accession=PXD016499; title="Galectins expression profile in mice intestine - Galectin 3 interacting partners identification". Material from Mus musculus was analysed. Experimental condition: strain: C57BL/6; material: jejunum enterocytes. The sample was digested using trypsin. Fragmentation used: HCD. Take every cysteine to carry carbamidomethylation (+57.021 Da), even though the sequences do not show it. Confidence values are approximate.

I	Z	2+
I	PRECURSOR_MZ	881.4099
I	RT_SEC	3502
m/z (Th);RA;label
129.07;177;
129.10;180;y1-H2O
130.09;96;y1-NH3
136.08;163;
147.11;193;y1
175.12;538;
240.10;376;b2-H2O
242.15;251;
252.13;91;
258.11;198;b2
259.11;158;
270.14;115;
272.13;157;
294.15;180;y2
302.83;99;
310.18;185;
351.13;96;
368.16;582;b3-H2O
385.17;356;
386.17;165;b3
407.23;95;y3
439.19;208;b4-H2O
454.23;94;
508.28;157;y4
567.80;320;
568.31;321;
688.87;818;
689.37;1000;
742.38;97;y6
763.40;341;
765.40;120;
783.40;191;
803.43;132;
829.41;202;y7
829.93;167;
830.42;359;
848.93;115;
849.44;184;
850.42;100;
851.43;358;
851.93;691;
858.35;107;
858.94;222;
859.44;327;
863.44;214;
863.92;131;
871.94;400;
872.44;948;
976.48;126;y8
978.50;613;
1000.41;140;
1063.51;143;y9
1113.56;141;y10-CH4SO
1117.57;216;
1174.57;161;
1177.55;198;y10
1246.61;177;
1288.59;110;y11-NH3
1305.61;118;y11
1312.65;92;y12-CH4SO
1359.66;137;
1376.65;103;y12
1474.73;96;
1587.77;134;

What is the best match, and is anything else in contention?
EQQAQNSFSSFTLM[Oxidation]K (confident)

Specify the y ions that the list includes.
y1, y2, y3, y4, y6, y7, y8, y9, y10, y11 and y12.

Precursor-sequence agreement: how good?
The error is +0.7 ppm, given a calculated m/z of 881.4093.

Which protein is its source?
N-acetyl-D-glucosamine kinase (Nagk, Q9QZ08), residues 292 to 306.